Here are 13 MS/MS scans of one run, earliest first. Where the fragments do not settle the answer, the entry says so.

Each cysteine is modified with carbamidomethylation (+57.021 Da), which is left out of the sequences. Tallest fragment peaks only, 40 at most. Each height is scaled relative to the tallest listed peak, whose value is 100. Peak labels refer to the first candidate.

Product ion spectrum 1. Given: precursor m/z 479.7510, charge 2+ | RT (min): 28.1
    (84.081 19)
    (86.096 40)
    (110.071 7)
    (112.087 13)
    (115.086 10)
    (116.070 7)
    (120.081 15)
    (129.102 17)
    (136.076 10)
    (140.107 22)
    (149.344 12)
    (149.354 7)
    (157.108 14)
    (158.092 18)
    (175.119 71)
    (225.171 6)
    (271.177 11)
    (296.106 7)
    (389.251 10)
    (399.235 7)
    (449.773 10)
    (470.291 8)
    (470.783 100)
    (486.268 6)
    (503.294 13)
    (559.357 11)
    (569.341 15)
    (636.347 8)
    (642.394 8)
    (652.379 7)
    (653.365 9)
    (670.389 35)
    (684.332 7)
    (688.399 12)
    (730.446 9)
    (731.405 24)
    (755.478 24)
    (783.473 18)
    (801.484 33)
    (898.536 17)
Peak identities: 86.096 L/I immonium | 112.087 R-NH3 immonium | 157.108 y(1)-H2O | 158.092 y(1)-NH3 | 175.119 y(1) | 271.177 y(2)-NH3 | 389.251 y(3)
Best hit: QNPTETLR
How sure: 0.80
Looks chimeric with: LRESLALR [z=2] - 399.235 b(3) | 486.268 b(4) | 559.357 y(5) | 670.389 b(6) | 688.399 y(6) | 783.473 b(7)

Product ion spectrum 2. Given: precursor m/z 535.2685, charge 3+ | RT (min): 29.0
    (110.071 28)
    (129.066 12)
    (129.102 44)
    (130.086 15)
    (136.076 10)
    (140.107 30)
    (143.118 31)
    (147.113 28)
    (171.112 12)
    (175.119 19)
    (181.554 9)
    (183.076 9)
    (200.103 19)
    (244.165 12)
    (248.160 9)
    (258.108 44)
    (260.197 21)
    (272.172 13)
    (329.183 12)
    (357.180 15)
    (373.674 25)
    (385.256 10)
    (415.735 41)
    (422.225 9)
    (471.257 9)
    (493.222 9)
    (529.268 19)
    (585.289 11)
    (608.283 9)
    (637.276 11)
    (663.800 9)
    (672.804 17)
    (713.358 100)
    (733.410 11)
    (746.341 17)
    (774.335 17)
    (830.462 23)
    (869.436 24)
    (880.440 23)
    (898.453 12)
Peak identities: 110.071 H immonium | 129.102 y(1)-H2O | 130.086 y(1)-NH3 | 147.113 y(1) | 260.197 y(2) | 415.735 y(7) 2+ | 493.222 b(4) | 529.268 precursor-H2O 3+ | 608.283 b(11) 2+ | 637.276 b(6) | 663.800 b(12)-H2O 2+ | 672.804 b(12) 2+ | 733.410 y(6) | 746.341 a(7) | 774.335 b(7) | 830.462 y(7)
Best hit: (-17.03)-QLMHSGHPSEKEIK
How sure: 0.99

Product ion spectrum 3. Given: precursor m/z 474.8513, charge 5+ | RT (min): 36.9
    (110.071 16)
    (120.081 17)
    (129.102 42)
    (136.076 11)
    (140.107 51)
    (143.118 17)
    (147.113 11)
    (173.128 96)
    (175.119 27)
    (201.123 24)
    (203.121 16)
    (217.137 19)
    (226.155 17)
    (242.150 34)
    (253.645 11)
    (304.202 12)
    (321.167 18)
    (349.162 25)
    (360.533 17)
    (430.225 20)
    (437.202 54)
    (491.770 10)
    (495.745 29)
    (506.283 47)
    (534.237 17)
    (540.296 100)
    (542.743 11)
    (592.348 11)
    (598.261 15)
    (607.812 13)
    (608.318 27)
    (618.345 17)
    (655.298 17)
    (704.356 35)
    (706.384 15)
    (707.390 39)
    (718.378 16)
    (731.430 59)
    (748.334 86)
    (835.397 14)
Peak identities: 110.071 H immonium | 175.119 y(1) | 253.645 y(4) 2+ | 349.162 int. PGGH | 360.533 y(10) 3+ | 491.770 y(9) 2+ | 495.745 b(12) 2+ | 506.283 y(4) | 540.296 y(10) 2+ | 704.356 b(8)-H2O | 731.430 y(6)
Best hit: MPGGPKPGGGPGLSTPGGHPKPPHR
How sure: 0.90

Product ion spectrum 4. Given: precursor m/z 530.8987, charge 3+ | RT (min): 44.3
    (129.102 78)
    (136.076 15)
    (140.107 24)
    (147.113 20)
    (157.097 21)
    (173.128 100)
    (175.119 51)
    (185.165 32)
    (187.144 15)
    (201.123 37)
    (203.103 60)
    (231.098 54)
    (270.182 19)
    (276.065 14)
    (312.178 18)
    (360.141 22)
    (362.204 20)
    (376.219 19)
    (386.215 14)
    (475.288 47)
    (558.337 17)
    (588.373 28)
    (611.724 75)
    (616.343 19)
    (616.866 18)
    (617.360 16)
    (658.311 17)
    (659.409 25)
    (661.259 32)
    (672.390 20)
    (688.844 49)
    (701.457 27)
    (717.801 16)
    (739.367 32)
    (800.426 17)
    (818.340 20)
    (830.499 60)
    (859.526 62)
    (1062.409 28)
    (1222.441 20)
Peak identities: 129.102 a(2) | 157.097 b(2) | 175.119 y(1) | 270.182 b(3) | 312.178 y(2) | 611.724 y(9) 2+ | 658.311 y(5) | 661.259 y(10) 2+ | 717.801 y(11) 2+ | 818.340 y(6) | 1062.409 y(8) | 1222.441 y(9)
Best hit: GVLVCDECCSVHR
How sure: 0.99

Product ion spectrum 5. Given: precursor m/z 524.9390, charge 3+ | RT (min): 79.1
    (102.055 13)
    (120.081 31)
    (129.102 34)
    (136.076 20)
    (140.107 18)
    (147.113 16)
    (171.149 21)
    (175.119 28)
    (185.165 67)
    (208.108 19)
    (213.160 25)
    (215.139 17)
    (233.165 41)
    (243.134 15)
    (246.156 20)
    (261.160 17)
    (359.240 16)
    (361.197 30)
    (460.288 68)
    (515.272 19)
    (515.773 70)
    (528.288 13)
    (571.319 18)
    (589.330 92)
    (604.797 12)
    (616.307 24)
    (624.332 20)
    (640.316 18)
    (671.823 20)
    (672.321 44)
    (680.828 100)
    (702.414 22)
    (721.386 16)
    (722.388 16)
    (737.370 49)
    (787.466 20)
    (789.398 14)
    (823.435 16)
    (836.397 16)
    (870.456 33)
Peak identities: 102.055 E immonium | 129.102 y(1)-H2O | 147.113 y(1) | 185.165 a(2) | 213.160 b(2) | 616.307 y(10) 2+ | 671.823 y(11)-H2O 2+ | 672.321 y(11)-NH3 2+ | 680.828 y(11) 2+ | 737.370 y(12) 2+
Best hit: VLEEELGRDWQAK
How sure: 0.90

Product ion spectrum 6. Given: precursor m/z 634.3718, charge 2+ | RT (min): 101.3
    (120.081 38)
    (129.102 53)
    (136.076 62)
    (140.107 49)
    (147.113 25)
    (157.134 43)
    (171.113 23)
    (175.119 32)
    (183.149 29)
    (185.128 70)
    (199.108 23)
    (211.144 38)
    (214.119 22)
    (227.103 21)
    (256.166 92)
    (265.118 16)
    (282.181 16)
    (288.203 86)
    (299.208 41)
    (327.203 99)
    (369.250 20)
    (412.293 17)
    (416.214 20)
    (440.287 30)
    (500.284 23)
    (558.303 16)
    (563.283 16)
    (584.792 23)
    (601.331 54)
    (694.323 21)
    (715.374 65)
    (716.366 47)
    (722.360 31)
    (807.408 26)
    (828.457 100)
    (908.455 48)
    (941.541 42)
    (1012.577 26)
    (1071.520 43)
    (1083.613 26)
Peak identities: 157.134 a(2) | 175.119 y(1) | 185.128 b(2) | 214.119 int. AAA | 256.166 b(3) | 288.203 y(2) | 299.208 a(4) | 327.203 b(4) | 369.250 int. AAIL | 412.293 a(5) | 440.287 b(5) | 500.284 y(4) | 601.331 y(5) | 715.374 y(6) | 828.457 y(7) | 941.541 y(8) | 1012.577 y(9) | 1083.613 y(10)
Best hit: IAAAILNTPDLR
How sure: 0.99
Looks chimeric with: TPYTIMFGPDK [z=2] - 147.113 y(1) | 199.108 b(2) | 416.214 y(4) | 563.283 y(5) | 694.323 y(6) | 807.408 y(7) | 908.455 y(8) | 1071.520 y(9)

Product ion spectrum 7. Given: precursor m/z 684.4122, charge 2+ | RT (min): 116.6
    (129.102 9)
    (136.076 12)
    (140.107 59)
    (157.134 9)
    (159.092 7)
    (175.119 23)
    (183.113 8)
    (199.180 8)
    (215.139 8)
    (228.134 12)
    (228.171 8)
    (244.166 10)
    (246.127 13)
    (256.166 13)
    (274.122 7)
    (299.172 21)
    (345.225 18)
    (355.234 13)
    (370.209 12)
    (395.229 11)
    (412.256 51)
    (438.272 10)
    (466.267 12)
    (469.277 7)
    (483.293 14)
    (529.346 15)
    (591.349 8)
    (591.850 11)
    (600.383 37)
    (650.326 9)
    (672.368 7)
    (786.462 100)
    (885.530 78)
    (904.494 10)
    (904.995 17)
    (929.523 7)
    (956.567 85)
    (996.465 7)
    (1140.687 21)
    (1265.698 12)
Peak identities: 159.092 W immonium | 175.119 y(1) | 299.172 int. AQV | 355.234 b(4) | 370.209 int. GIAQ | 412.256 int. IAQV | 466.267 b(5)-NH3 | 483.293 b(5) | 600.383 y(5) | 786.462 y(6) | 885.530 y(7)
Best hit: IGIAQVWLPSKR
How sure: 0.90

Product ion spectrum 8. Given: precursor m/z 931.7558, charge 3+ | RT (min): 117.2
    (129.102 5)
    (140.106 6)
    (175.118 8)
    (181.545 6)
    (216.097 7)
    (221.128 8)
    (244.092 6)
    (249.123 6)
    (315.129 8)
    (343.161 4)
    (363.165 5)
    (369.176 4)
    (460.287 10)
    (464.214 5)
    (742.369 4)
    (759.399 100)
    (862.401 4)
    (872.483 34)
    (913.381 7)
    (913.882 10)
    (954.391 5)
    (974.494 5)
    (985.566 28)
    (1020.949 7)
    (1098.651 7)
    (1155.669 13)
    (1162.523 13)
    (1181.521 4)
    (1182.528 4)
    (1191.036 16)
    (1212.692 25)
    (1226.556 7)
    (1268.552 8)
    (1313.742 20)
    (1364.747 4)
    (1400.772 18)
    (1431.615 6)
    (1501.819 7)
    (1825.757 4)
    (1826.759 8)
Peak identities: 129.102 a(2) | 175.118 y(1) | 343.161 b(4) | 913.381 y(15) 2+ | 913.882 y(15) 2+ M+1 | 954.391 y(7) | 1181.521 y(10) | 1182.528 y(10) M+1 | 1268.552 y(11) | 1431.615 y(12) | 1825.757 y(15) | 1826.759 y(15) M+1
Best hit: VGGEAGPSVTLPCHYSGAVTSMCWNR
How sure: 0.90

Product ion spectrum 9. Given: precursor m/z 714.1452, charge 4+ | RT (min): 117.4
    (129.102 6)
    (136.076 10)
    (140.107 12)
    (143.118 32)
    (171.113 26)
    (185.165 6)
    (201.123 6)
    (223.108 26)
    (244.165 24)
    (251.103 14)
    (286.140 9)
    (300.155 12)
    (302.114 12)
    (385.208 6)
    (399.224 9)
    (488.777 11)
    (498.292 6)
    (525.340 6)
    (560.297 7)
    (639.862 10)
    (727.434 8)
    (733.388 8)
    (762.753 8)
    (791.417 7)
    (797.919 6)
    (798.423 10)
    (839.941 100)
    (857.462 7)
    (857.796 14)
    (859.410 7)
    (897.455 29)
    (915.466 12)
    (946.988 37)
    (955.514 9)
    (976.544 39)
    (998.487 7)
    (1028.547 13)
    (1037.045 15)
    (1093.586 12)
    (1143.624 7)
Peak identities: 129.102 y(1)-H2O | 136.076 Y immonium | 143.118 a(2) | 171.113 b(2) | 244.165 y(2) | 286.140 int. GEV | 300.155 int. LGE | 385.208 int. GEVV | 399.224 int. VLGE | 488.777 y(10) 2+ | 525.340 y(5) | 857.462 y(25) 3+ | 857.796 y(25) 3+ M+1 | 955.514 y(19) 2+ | 976.544 y(10) | 1037.045 y(20) 2+ | 1093.586 y(21) 2+
Best hit: AVLGEVVLYSGARPLSHQPGPEAPALPK
How sure: 0.90

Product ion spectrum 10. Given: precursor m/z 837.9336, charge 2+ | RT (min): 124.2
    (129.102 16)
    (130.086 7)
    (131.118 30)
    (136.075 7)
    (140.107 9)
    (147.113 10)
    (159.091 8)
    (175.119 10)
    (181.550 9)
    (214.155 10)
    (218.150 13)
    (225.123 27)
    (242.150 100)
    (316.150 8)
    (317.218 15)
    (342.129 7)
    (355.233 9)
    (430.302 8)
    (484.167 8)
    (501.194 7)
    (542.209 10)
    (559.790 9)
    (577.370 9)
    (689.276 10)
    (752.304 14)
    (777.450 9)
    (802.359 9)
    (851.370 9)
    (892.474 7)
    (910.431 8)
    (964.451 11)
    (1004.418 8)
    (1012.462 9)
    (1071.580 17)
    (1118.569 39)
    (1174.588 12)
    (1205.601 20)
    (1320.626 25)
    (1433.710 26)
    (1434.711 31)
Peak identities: 129.102 y(1)-H2O | 130.086 y(1)-NH3 | 147.113 y(1) | 214.155 a(2) | 218.150 y(2) | 225.123 b(2)-NH3 | 242.150 b(2) | 316.150 int. LDS | 317.218 y(3) | 342.129 int. PED | 355.233 b(3) | 430.302 y(4) | 542.209 int. PEDAE | 559.790 y(10) 2+ | 577.370 y(5) | 689.276 int. PEDAEF | 777.450 y(7) | 892.474 y(8) | 1118.569 y(10) | 1205.601 y(11) | 1320.626 y(12) | 1433.710 y(13) | 1434.711 y(13) M+1
Best hit: LQLDSPEDAEFIVAK
How sure: 0.99

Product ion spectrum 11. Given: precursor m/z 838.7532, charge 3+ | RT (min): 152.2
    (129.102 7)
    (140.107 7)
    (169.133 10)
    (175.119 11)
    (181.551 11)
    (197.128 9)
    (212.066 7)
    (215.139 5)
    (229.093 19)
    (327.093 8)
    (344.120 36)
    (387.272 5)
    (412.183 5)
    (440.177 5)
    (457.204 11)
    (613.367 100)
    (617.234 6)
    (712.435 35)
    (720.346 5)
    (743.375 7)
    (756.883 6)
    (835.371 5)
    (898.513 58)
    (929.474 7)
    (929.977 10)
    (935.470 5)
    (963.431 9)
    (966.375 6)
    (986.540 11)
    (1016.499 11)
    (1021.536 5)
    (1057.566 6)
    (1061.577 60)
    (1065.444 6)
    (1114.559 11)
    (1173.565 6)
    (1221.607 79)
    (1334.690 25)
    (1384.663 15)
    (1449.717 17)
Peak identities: 175.119 y(1) | 720.346 y(6) | 743.375 y(19) 3+ | 756.883 y(13) 2+ | 835.371 y(7) | 963.431 y(8) | 1016.499 y(17) 2+ | 1114.559 y(19) 2+ | 1173.565 y(10) | 1384.663 y(12)
Best hit: (+42.01)-MLPVYQEVKPNPLQDANLCSR
How sure: 0.90

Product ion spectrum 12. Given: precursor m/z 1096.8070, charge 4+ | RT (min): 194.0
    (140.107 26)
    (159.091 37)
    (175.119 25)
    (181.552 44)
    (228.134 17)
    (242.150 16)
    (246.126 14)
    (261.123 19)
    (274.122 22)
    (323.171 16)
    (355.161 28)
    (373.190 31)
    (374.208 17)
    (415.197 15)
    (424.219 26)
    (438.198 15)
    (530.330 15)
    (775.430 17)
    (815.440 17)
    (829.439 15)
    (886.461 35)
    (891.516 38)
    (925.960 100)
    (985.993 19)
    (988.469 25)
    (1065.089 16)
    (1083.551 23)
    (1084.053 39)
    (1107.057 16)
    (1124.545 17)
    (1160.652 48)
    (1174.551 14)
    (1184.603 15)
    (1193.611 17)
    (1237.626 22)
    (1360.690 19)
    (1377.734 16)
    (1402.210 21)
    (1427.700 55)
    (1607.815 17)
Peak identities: 175.119 y(1) | 246.126 a(2) | 274.122 b(2) | 323.171 int. PPQ | 373.190 b(3) | 424.219 int. PPQT | 530.330 y(4) | 829.439 y(7) | 886.461 y(8) | 925.960 y(17) 2+ | 1184.603 b(10) | 1427.700 y(13)
Best hit: CLVIDDQLNILPISSHVATMEALPPQTPDESLGPSDLELR
How sure: 0.60
Looks chimeric with: VQADEQFGIWLDSSSPEQTVPYLWSEETPATPIGQAIHR [z=4] - 228.134 b(2) | 891.516 y(8) | 988.469 b(9) | 1160.652 y(11) | 1174.551 b(10)

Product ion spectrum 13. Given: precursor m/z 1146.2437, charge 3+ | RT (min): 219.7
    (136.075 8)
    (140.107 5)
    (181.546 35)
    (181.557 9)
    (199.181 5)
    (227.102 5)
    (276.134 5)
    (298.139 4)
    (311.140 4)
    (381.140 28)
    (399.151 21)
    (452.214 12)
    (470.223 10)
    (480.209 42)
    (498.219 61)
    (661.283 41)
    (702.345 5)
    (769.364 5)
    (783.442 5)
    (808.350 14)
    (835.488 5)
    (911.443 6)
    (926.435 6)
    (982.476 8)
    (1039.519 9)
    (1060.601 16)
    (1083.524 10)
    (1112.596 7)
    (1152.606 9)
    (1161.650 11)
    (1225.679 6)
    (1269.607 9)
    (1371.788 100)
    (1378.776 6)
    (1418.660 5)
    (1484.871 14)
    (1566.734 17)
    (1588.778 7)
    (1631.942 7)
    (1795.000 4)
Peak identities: 136.075 Y immonium | 199.181 a(2) | 769.364 y(6) | 911.443 y(8) | 982.476 y(9) | 1083.524 y(10) | 1152.606 b(10) | 1269.607 y(11) | 1378.776 b(12) | 1566.734 y(14)
Best hit: IIPALSNWEQILYVTEPEAWTAAAMYQATR
How sure: 0.90

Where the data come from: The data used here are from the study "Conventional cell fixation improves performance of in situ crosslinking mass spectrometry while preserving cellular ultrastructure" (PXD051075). The study's record names Escherichia coli and Homo sapiens. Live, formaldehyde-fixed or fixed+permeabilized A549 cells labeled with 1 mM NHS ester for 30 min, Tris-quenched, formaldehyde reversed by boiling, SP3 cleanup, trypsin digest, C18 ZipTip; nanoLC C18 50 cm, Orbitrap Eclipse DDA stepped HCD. Conditions of this sample: strain: A549; material: cells; treatment: 4% formaldehyde fixation; dose: 1 mM labeling reagent; time: 30 min labeling; medium: Ham's F-12K with 10% FBS. The proteins were cleaved with trypsin. Peptides were fragmented with HCD and the spectra were recorded on Orbitrap Eclipse.